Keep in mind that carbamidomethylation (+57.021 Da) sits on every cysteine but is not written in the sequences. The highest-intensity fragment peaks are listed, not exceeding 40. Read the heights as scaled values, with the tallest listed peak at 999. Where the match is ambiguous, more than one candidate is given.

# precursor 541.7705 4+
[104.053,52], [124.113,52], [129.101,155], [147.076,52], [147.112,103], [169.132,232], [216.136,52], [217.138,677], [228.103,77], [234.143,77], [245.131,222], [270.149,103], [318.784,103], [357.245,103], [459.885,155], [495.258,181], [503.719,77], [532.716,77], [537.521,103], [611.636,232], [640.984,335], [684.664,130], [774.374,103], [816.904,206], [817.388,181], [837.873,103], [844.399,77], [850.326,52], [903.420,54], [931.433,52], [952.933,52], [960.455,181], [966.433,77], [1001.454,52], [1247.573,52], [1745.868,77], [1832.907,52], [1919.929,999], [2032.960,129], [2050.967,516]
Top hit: IMSSIEQKEESKGNENNVK (near certain)
Elemental formula: C88H150N26O35S
Calculated mass: 2163.0478 Da
Precursor error: +2.4 ppm
Bond coverage: 9 of 18
Order not fixed by the main ion series: E6-K8, S11-K12, G13-V18
Identified fragments:
104.05 → Imm-M
129.10 → y1-H2O
147.11 → y1
217.14 → a2
245.13 → b2
495.26 → y9++
611.64 → y16+++
774.37 → y7
816.90 → y14++
960.46 → y17++
1247.57 → y11
1745.87 → y15
1832.91 → y16
1919.93 → y17
2032.96 → y18-H2O
2050.97 → y18

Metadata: Species of origin: Actinidia chinensis. Recorded for this sample: material: extracellular vesicles from pollen; treatment: germinated pollen; medium: germination medium (10% sucrose, boric acid, calcium nitrate). Peptides were generated by digestion with trypsin. Analysis was carried out on TripleTOF 6600.